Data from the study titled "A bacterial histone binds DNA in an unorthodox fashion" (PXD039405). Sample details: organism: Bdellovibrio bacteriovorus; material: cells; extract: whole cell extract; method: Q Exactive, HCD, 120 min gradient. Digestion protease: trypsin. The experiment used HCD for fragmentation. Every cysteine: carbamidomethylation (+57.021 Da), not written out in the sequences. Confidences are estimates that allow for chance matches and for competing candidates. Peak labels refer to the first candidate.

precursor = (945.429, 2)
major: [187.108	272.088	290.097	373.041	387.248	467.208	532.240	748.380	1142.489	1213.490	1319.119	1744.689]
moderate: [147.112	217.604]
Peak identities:
  147.112 y1
  272.088 b3-H2O
  290.097 b3
  748.380 y7
  1142.489 b10
  1213.490 b11
Call: SSDVDSWDHLASSENIK, probability 0.90
Modified residues: none
Formula: C79H120N22O32
Share of listed intensity explained: 52%
Precursor neutral mass: 1888.843 Da